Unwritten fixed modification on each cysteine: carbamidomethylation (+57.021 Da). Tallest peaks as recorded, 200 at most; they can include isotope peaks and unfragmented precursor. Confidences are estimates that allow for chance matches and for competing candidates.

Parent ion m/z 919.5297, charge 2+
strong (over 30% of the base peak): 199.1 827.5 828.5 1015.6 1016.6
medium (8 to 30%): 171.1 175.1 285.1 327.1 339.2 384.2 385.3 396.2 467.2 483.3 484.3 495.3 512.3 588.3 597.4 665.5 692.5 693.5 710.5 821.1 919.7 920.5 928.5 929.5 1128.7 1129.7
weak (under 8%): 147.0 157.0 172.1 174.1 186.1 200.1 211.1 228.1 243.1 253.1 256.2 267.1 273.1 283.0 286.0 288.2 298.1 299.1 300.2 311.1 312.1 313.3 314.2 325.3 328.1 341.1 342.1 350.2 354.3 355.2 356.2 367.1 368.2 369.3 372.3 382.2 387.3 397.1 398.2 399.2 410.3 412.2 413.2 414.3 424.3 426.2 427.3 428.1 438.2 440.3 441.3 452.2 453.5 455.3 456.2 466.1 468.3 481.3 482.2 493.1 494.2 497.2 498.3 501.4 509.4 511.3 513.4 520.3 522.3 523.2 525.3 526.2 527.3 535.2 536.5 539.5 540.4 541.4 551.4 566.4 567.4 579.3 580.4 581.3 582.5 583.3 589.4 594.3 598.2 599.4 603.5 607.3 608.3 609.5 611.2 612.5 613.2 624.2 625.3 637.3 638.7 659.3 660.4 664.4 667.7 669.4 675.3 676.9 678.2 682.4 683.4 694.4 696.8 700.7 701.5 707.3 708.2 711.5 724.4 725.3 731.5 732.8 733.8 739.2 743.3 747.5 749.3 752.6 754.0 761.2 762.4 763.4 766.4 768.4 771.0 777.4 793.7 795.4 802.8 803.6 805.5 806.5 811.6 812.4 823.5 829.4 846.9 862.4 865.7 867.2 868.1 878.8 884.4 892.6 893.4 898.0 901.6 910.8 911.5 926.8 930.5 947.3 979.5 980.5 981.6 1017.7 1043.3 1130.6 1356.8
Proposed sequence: VVVGQGGILSTPAASNVIR
Estimated probability: 0.99
Modifications: none
Chemical formula: C80H140N24O25
Bond coverage: 14 of 18
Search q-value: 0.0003
Neutral mass: 1837.045 Da
Stretches of unproven order: V3-G4, P12-A14
Marked peaks:
- a2, 171.1
- y1, 175.1
- b2, 199.1
- y2, 288.2
- b4, 355.2
- y3, 387.3
- a5, 455.3
- b5, 483.3
- y4, 501.4
- a6, 512.3
- b6-H2O, 522.3
- b6, 540.4
- b7-H2O, 579.3
- b7-NH3, 580.4
- b7-NH3 13C, 581.3
- y5, 588.3
- y5 13C, 589.4
- b7, 597.4
- b7 13C, 598.2
- b8-H2O, 692.5
- b8-NH3, 693.5
- b8-NH3 13C, 694.4
- b8, 710.5
- b8 13C, 711.5
- b9, 823.5
- y8, 827.5
- y8 13C, 828.5
- y9, 928.5
- y9 13C, 929.5
- y10, 1015.6
- y10 13C, 1016.6
- y11, 1128.7

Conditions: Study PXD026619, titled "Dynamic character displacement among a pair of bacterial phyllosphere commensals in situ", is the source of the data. Species in the dataset: Rhizobium sp. Leaf68 and Sphingomonas sp. Leaf257. Proteins were digested with trypsin. For these measurements the instrument was Orbitrap Fusion and fragmentation was done by HCD. Fragment masses are of low resolution, good to about 0.5 m/z.